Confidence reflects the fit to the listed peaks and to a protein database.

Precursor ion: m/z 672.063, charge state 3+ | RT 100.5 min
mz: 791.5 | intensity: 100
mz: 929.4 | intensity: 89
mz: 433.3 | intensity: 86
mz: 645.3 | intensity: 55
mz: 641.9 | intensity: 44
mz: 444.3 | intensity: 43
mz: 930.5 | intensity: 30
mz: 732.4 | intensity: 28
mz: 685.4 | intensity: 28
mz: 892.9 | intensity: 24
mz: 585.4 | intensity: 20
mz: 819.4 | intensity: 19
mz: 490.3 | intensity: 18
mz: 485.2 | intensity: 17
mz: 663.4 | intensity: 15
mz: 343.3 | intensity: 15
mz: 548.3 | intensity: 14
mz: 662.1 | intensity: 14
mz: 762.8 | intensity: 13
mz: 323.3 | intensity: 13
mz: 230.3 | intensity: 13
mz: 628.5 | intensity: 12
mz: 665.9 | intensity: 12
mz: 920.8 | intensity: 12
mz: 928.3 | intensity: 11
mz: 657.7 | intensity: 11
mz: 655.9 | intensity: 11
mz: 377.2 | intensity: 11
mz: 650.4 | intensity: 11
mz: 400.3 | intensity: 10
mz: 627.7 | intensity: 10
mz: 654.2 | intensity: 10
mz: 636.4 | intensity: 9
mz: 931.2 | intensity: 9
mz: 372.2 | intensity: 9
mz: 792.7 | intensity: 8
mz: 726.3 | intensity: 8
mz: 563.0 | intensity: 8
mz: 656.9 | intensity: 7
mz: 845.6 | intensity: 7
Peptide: [TMT6plex]-FLPRPEVTISPDGK[TMT6plex], 99%
Modifications: a TMT 6/10/11-plex tag on the N-terminus and a TMT 6/10/11-plex tag on K14
Chemical formula: C87[13C]8H154N20[15N]2O25
Calculated mass: 2013.1665 Da
Explained intensity: 55%
Bond coverage: 9 of 13
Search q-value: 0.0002
Protein: F-box domain-containing protein (PAPYR_10312, A0ABQ8UC04)
Protein positions: 124-137
Residues whose order the peaks leave open: P3-R4, P5-E6, V7-T8, G13-K14
Assigned peaks: b12^2+ (791.5), y2 (433.3), y4 (645.3), b9^2+ (641.9), y5 (732.4), b10^2+ (685.4), b8^2+ (585.4), y13^2+ (819.4), b2 (490.3), b6^2+ (485.2), y3 (548.3), y12^2+ (762.8), y4^2+ (323.3), b1 (377.2), y10^2+ (636.4), b4^2+ (372.2), y6 (845.6)

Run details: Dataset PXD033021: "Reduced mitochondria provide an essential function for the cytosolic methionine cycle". The origin of the sample is Paratrimastix pyriformis. Sample conditions: material: cells; tmt channels: differential centrifugation subcellular fractions (LOPIT). Protease: trypsin. For these measurements the instrument was Orbitrap Fusion and fragmentation was done by CID. Expect fragment mass errors of up to 0.5 m/z.